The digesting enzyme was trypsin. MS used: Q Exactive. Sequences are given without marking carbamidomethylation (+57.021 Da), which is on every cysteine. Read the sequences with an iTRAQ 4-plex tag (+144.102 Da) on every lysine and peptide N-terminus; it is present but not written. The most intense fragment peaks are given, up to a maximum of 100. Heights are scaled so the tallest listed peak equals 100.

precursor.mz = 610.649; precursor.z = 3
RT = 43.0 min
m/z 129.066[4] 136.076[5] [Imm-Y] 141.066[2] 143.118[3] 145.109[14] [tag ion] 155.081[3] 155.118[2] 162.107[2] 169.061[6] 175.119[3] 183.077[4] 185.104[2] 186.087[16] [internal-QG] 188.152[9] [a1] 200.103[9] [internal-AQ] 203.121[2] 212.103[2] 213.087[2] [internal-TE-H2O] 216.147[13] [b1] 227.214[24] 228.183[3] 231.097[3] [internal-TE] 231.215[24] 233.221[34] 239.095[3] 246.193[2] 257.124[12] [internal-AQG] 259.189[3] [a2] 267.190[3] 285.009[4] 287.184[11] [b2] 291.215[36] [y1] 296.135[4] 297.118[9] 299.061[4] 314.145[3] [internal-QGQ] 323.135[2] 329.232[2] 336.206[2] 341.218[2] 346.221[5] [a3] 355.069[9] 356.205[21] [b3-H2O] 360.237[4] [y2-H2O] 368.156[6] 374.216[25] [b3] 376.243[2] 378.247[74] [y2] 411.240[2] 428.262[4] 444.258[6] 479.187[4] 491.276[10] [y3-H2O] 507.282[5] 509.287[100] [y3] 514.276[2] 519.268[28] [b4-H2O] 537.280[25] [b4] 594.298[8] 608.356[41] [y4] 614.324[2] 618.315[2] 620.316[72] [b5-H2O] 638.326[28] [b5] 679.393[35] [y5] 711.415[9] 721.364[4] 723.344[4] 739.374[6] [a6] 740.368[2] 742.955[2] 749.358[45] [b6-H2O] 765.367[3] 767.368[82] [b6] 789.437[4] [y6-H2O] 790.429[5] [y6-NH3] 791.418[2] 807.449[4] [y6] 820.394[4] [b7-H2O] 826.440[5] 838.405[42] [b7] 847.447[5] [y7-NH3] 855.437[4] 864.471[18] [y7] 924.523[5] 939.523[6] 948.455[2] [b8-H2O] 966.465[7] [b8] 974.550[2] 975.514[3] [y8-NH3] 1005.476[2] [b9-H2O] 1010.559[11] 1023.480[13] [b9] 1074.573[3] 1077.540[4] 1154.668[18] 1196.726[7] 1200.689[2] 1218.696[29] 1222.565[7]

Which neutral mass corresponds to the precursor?
1828.925 Da, i.e. (m/z − 1.00728) × 3.

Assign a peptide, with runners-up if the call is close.
AASYTEAQGQAVMSK (confident, 99%)

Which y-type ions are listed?
y1, y2, y3, y4, y5, y6 and y7.

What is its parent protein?
Arginine biosynthesis bifunctional protein ArgJ (argJ, P38434), residues 356 to 370 (not unique: other genes encoding it, 1).

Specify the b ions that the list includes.
b1, b2, b3, b4, b5, b6, b7, b8 and b9.

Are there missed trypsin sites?
None.